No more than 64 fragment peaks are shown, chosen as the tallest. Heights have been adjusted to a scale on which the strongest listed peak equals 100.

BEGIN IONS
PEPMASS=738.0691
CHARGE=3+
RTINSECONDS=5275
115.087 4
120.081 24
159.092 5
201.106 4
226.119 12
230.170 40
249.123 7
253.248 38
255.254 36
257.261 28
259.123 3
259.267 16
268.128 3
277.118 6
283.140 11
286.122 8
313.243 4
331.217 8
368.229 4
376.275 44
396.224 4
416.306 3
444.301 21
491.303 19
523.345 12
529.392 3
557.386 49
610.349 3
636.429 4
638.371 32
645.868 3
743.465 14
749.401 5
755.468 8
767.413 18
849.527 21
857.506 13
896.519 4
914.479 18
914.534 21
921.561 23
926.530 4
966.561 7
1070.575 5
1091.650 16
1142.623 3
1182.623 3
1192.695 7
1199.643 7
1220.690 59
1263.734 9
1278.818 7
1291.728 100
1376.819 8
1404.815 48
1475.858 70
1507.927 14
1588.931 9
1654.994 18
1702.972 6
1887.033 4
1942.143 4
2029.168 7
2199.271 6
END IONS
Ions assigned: 376.275 [y1 +K[TMT6plex]], 491.303 [y2 +D], 638.371 [y3 +F], 767.413 [y4 +E], 914.479 [y5 +F], 1070.575 [y7 +GV], 331.217 [b1 +[TMT6plex]-T], 444.301 [b2 +I], 557.386 [b3 +I], 743.465 [b4 +W], 857.506 [b5 +N], 914.534 [b6 +G], 1142.623 [b8 +PM], 1199.643 [b9 +G], 749.401 [y4-18], 896.519 [b6-18], 1182.623 [b9-17], 416.306 [a2], 529.392 [a3], 286.122 [int. GPM], 120.081 [immonium F], 159.092 [immonium W], 230.170 [intact tag]
Putative IDs: {"[TMT6plex]-TIIWNGPMGVFEFDK[TMT6plex]": "99%"}
Modifications: a TMT 6/10/11-plex tag on the N-terminus and a TMT 6/10/11-plex tag on K15
Precursor mass error: +2.3 ppm
Share of listed intensity explained: 36%
Bond coverage: 13 of 14
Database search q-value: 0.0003
From protein: Phosphoglycerate kinase (KIW84_010283, A0A9D5B9J8)
Residues whose order the peaks leave open: P7-M8
Further peaks fit a co-eluting peptide: [TMT6plex]-FK[TMT6plex]DLEEAIALNNSVPQGLSSSIFTQK[TMT6plex]PSTIFK[TMT6plex] (6+, m/z 738.59): 523.345 [y2], 636.429 [y3], 849.527 [b3], 921.561 [y6], 1091.650 [b5], 1220.690 [b6], 1278.818 [y7], 1291.728 [b7], 1404.815 [b8], 1475.858 [b9], 1507.927 [y9], 1588.931 [b10], 1654.994 [y10], 1702.972 [b11], 1942.143 [y13], 2029.168 [y14], 2199.271 [y16]

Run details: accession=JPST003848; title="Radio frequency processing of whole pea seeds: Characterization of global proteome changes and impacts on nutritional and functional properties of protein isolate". Sample from Lathyrus oleraceus subsp. oleraceus. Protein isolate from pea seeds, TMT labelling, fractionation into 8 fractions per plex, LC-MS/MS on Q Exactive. The peptides come from proteins digested with trypsin. Instrument used: Q Exactive.